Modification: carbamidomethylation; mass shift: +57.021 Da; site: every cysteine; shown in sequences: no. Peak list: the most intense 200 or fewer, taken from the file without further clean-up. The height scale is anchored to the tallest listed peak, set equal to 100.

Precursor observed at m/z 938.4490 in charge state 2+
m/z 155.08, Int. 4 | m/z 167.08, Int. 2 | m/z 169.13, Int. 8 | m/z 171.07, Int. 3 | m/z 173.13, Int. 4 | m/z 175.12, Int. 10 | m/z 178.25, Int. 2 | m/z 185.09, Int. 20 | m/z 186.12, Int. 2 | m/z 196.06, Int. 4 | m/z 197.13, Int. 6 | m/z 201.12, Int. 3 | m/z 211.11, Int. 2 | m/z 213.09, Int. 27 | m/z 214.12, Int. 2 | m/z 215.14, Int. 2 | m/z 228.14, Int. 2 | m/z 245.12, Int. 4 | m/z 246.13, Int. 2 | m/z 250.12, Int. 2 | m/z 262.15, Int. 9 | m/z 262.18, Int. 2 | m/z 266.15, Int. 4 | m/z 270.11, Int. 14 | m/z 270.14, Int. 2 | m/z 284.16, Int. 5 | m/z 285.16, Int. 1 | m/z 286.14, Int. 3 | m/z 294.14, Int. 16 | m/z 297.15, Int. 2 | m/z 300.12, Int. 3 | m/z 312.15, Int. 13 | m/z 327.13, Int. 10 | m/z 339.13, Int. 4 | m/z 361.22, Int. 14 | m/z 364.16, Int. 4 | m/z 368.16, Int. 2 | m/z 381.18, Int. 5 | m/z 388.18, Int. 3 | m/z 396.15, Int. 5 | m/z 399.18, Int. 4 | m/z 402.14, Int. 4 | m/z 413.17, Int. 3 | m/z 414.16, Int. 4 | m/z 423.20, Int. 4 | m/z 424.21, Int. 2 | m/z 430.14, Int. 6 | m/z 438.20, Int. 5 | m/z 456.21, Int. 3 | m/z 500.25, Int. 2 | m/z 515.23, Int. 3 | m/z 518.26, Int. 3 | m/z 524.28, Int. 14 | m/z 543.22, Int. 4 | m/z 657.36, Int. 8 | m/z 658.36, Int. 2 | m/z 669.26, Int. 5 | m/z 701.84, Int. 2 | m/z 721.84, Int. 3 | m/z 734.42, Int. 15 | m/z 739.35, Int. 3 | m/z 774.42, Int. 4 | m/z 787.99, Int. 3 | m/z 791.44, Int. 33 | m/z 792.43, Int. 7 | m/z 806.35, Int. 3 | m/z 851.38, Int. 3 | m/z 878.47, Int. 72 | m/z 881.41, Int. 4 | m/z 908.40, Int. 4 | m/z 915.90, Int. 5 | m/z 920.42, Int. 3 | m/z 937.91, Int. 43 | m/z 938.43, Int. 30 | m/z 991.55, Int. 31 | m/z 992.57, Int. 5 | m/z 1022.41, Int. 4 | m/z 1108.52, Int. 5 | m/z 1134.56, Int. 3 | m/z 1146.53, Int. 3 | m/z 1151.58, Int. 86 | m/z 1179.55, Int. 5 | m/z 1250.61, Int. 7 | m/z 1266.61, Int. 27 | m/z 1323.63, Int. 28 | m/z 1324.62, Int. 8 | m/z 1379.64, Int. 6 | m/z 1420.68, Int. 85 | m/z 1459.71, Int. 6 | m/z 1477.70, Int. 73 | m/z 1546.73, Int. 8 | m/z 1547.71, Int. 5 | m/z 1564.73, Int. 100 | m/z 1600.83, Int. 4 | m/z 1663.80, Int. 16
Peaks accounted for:
| m/z | ion |
|---|---|
| 175.12 | y(1) +R |
| 262.15 | y(2) +S |
| 361.22 | y(3) +V |
| 524.28 | y(4) +Y |
| 734.42 | y(6) +PL |
| 791.44 | y(7) +G |
| 878.47 | y(8) +S |
| 991.55 | y(9) +L |
| 1151.58 | y(10) +C |
| 1266.61 | y(11) +D |
| 1323.63 | y(12) +G |
| 1420.68 | y(13) +P |
| 1477.70 | y(14) +G |
| 739.35 | y(14)(2+) |
| 1564.73 | y(15) +S |
| 1663.80 | y(16) +V |
| 213.09 | b(2) +DP |
| 312.15 | b(3) +V |
| 399.18 | b(4) +S |
| 456.21 | b(5) +G |
| 245.12 | y(2)-NH3 |
| 774.42 | y(7)-NH3 |
| 1134.56 | y(10)-NH3 |
| 701.84 | y(13)-H2O(2+) |
| 1459.71 | y(14)-H2O |
| 1546.73 | y(15)-H2O |
| 1547.71 | y(15)-NH3 |
| 294.14 | b(3)-H2O |
| 381.18 | b(4)-H2O |
| 438.20 | b(5)-H2O |
| 185.09 | a(2) |
| 284.16 | a(3) |
| 169.13 | PV-CO internal |
| 173.13 | LS-CO internal |
| 197.13 | PV internal |
| 201.12 | LS internal |
| 270.11 | PGD internal |
| 327.13 | GPGD internal |
| 430.14 | PGDC internal |
| 543.22 | PGDCL internal |
Top hit: DPVSGPGDCLSGPLYVSR
Confidence: 0.99
Elemental formula: C80H126N22O28S | Calculated monoisotopic mass: 1874.8833 Da | Share of listed intensity explained: 76% | Bonds covered: 15 of 17 | Neutral mass: 1874.883 Da

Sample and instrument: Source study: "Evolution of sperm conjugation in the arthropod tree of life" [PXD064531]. Sample details: organism: Cuerna striata; material: spermatostyles (pooled from several males); extract: SDS-PAGE gel slice, in-gel tryptic digest; fraction: gel slice 4. The proteins underwent trypsin digestion. MS instrument: Orbitrap Fusion Lumos.